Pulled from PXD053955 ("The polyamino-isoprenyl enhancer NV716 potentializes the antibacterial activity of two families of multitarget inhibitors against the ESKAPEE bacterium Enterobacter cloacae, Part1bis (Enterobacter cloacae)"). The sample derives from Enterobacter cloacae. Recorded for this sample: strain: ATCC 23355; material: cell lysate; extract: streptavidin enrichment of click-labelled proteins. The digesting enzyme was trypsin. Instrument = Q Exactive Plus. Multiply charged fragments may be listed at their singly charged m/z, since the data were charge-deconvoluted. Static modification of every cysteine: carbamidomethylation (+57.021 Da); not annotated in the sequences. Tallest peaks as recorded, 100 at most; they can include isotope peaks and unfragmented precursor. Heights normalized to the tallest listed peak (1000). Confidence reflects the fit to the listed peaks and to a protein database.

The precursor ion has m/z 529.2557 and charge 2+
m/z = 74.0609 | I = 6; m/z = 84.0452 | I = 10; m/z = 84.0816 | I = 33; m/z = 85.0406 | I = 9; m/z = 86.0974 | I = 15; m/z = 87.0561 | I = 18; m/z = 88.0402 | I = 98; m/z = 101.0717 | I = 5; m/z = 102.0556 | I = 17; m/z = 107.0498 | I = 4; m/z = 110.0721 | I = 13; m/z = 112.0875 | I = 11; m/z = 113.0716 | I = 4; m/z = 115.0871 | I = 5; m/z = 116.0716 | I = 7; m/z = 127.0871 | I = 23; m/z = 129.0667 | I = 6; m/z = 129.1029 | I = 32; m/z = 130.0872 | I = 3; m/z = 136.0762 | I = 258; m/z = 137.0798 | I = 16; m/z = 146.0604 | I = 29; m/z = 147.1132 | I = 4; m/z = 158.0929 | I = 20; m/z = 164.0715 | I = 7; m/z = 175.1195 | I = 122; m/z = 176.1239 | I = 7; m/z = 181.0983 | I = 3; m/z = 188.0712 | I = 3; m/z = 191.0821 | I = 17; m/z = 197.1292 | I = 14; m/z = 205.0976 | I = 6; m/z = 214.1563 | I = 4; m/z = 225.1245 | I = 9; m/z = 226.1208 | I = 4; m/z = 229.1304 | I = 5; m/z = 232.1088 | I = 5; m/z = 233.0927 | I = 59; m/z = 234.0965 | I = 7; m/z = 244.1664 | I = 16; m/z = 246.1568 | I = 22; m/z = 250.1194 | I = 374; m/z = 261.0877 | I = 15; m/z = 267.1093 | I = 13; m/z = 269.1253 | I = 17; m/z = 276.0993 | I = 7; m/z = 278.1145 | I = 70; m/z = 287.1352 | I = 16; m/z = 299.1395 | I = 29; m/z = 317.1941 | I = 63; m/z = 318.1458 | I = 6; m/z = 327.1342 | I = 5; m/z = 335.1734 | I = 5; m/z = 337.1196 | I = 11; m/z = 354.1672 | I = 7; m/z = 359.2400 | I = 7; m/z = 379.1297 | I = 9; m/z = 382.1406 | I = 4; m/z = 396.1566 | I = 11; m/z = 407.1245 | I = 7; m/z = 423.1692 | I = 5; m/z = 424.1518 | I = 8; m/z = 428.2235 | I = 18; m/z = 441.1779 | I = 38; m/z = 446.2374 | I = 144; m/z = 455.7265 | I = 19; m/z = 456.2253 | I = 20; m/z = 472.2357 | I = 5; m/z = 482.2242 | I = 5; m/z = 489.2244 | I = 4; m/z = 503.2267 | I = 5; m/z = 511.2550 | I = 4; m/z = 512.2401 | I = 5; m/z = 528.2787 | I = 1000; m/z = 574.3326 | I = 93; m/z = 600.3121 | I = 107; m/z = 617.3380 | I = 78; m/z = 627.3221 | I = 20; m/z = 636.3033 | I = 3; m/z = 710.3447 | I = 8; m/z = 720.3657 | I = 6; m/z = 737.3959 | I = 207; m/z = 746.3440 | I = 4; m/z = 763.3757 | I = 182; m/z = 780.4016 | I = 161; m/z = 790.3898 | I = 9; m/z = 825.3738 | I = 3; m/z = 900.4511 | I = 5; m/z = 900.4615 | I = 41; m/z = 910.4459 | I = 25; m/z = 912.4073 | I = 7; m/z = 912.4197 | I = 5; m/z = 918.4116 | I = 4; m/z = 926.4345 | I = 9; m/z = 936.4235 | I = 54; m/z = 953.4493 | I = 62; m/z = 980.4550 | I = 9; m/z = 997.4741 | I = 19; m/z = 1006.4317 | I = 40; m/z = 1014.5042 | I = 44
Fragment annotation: 84.05 imm(E-H2O); 87.06 a(1); 102.06 imm(E); 112.09 imm(R-NH3); 136.08 imm(Y); 137.08 imm(Y)+i; 158.09 y(1)-NH3; 175.12 y(1); 176.12 y(1)+i; 229.13 y(2)-NH3; 246.16 y(2); 250.12 a(2); 261.09 b(2)-NH3; 278.11 b(2); 299.14 internal-YY-CO; 317.19 y(3); 327.13 internal-YY; 335.17 internal-YK(+43.01); 423.17 b(3)-H2O; 424.15 b(3)-NH3; 428.22 y(4)-H2O; 441.18 b(3); 446.24 y(4); 472.24 y(7)(2+); 600.31 y(5)-NH3; 617.34 y(5); 763.38 y(6)-NH3; 780.40 y(6); 926.43 y(7)-NH3
Candidate peptides:
1. NYYK(+43.01)EAAR	fairly confident, 90%
Modified residues: carbamylation on K4; Matched intensity: 44%; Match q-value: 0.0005; Organism: Enterobacter cloacae; Observed mass: 1056.497 Da; Order not shown by the fragments: none